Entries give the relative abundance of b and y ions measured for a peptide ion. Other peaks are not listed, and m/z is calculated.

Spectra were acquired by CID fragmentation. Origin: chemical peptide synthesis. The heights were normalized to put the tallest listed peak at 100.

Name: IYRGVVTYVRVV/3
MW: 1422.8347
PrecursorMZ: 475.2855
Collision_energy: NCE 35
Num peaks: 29
187.132 1 y3++
217.132 4 b3++
217.155 4 y2
277.155 2 b2
295.176 4 b5++
318.197 51 y5++
344.711 31 b6++
368.721 85 y6++
373.256 52 y3
395.235 42 b7++
418.255 18 y7++
433.256 3 b3
467.790 18 y8++
472.324 5 y4
490.277 1 b4
496.300 1 y9++
526.300 11 b9++
574.351 5 y10++
589.346 26 b5
604.351 14 b10++
635.388 100 y5
653.885 40 b11++
655.883 11 y11++
688.414 63 b6
736.435 56 y6
789.462 25 b7
835.504 9 y7
934.572 1 y8
952.525 5 b8

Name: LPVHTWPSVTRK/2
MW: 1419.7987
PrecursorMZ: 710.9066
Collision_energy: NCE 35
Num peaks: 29
211.144 1 b2
303.214 2 y2
310.213 3 b3
344.211 1 y6++
404.262 3 y3
416.229 1 b7++
437.251 1 y7++
447.271 16 b4
487.775 2 y8++
503.330 4 y4
509.279 1 b9++
548.319 22 b5
556.304 72 y9++
590.362 12 y5
605.838 16 y10++
637.854 55 b11++
654.365 38 y11++
687.415 100 y6
734.398 21 b6
831.451 1 b7
873.494 73 y7
918.483 1 b8
974.542 73 y8
1017.552 4 b9
1111.601 26 y9
1118.599 2 b10
1210.669 11 y10
1274.700 1 b11
1307.722 1 y11

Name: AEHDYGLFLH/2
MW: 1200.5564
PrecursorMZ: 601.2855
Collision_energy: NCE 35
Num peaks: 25
201.087 1 b2
269.161 5 y2
308.622 1 b5++
337.132 1 b6++
338.146 6 b3
375.203 1 y6++
393.674 1 b7++
416.229 7 y3
432.716 1 y7++
453.173 10 b4
467.209 1 b8++
501.246 100 y8++
523.751 1 b9++
529.313 2 y4
565.767 4 y9++
586.335 10 y5
616.236 5 b5
673.258 2 b6
749.398 14 y6
786.342 9 b7
864.425 17 y7
933.410 10 b8
1001.484 4 y8
1046.494 28 b9
1130.526 1 y9

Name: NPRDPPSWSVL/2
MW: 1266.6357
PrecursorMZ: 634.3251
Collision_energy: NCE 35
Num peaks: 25
212.103 1 b2
231.170 3 y2
318.202 3 y3
339.172 1 b6++
368.204 5 b3
382.688 1 b7++
475.728 7 b8++
483.231 28 b4
504.282 5 y4
519.244 32 b9++
528.777 3 y9++
568.778 100 b10++
577.304 10 y10++
580.284 5 b5
591.314 1 y5
677.337 1 b6
688.366 4 y6
764.369 7 b7
785.419 25 y7
900.446 5 y8
950.448 17 b8
1037.480 11 b9
1056.547 1 y9
1136.548 1 b10
1153.600 1 y10

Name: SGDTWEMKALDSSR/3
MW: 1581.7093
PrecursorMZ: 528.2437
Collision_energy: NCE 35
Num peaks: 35
145.061 1 b2
175.095 1 y3++
175.119 1 y1
232.609 1 y4++
260.088 14 b3
262.151 2 y2
289.151 4 y5++
324.669 3 y6++
349.183 17 y3
361.135 15 b4
388.717 18 y7++
454.237 22 y8++
464.210 66 y4
468.200 6 b8++
503.719 15 b9++
518.758 29 y9++
547.215 10 b5
560.261 10 b10++
577.294 19 y5
611.798 47 y10++
617.774 10 b11++
648.331 17 y6
661.290 2 b12++
662.322 71 y11++
676.257 6 b6
719.835 100 y12++
748.346 25 y13++
776.426 1 y7
807.298 5 b7
907.467 1 y8
935.393 2 b8
1006.430 8 b9
1036.509 1 y9
1119.514 1 b10
1234.541 1 b11

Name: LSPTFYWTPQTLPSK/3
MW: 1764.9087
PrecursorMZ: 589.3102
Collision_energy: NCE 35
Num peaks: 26
201.123 4 b2
234.145 1 y2
273.168 1 y5++
298.176 1 b3
331.198 10 y3
337.198 1 y6++
385.724 71 y7++
399.224 1 b4
436.248 23 y8++
444.282 3 y4
529.287 22 y9++
545.329 13 y5
546.292 37 b5
610.819 100 y10++
673.388 7 y6
684.353 3 y11++
709.356 9 b6
734.877 2 y12++
770.441 52 y7
783.404 11 y13++
871.488 8 y8
895.435 6 b7
996.483 8 b8
1057.568 1 y9
1093.535 1 b9
1220.631 1 y10

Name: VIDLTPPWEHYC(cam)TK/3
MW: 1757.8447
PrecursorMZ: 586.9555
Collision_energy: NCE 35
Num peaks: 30
213.160 6 b2
248.160 1 y2
286.131 1 y4++
328.187 4 b3
354.660 1 y5++
408.191 1 y3
419.182 1 y6++
441.271 3 b4
512.221 2 y7++
542.318 6 b5
571.254 1 y4
609.274 16 y9++
639.371 1 b6
659.798 13 y10++
676.338 1 b11++
708.313 1 y5
716.340 7 y11++
736.424 1 b7
756.353 1 b12++
773.853 100 y12++
806.877 1 b13++
830.395 3 y13++
837.356 1 y6
922.503 1 b8
1023.435 1 y7
1051.546 1 b9
1120.488 1 y8
1188.605 1 b10
1217.541 1 y9
1318.589 1 y10

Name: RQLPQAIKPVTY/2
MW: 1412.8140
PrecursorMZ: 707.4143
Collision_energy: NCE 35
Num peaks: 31
283.129 13 y2
285.167 2 b2
347.703 1 b6++
360.718 1 y6++
382.197 1 y3
396.237 1 y7++
398.251 13 b3
404.245 1 b7++
460.266 1 y8++
468.293 1 b8++
479.250 33 y4
495.304 1 b4
516.819 7 b9++
565.334 1 y10++
566.353 10 b10++
607.345 23 y5
616.877 8 b11++
623.362 9 b5
629.364 1 y11++
694.399 10 b6
720.429 1 y6
791.466 2 y7
807.484 61 b7
919.525 2 y8
935.578 100 b8
1016.578 4 y9
1032.631 1 b9
1129.662 1 y10
1131.700 1 b10
1232.747 1 b11
1257.720 1 y11

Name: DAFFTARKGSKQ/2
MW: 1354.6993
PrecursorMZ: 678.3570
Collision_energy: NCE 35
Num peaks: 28
275.171 2 y2
334.140 5 b3
352.214 1 y6++
362.203 1 y3
405.201 1 b7++
419.225 3 y4
469.248 1 b8++
481.208 2 b4
497.759 1 b9++
511.791 5 y9++
541.275 2 b10++
547.320 12 y5
582.256 2 b5
585.325 9 y10++
605.322 100 b11++
620.844 23 y11++
653.293 1 b6
703.421 4 y6
774.458 9 y7
809.394 6 b7
875.506 16 y8
937.489 9 b8
994.510 3 b9
1022.574 9 y9
1081.542 4 b10
1169.643 1 y10
1209.637 6 b11
1240.680 1 y11

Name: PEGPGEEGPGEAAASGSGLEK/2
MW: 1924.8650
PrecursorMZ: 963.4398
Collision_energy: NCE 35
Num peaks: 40
284.124 5 b3
381.177 6 b4
389.239 5 y3
438.198 3 b5
446.261 9 y4
533.293 7 y5
538.765 1 y12++
567.241 18 b6
587.291 3 y13++
590.314 13 y6
677.346 28 y7
696.284 25 b7
748.384 18 y8
753.305 9 b8
773.355 2 y17++
819.421 18 y9
821.881 51 y18++
850.358 100 b9
850.392 100 y19++
890.458 47 y10
907.379 17 b10
914.913 8 y20++
1019.500 8 y11
1036.422 22 b11
1076.522 11 y12
1107.459 15 b12
1173.575 51 y13
1178.496 14 b13
1230.596 93 y14
1249.533 13 b14
1336.565 6 b15
1359.639 35 y15
1393.587 7 b16
1480.619 2 b17
1488.681 6 y16
1545.703 2 y17
1642.755 6 y18
1650.724 3 b19
1699.777 6 y19
1779.767 10 b20

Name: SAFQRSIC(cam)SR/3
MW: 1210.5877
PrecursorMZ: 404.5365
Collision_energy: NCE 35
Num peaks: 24
159.076 9 b2
175.119 1 y1
211.594 1 y3++
262.151 1 y2
268.136 1 y4++
295.656 1 b5++
306.145 2 b3
311.652 1 y5++
339.172 1 b6++
389.703 5 y6++
395.714 6 b7++
422.182 9 y3
434.203 1 b4
453.732 10 y7++
475.729 1 b8++
519.245 1 b9++
527.267 100 y8++
535.266 1 y4
562.785 4 y9++
590.305 1 b5
622.298 1 y5
677.337 1 b6
790.421 1 b7
950.451 1 b8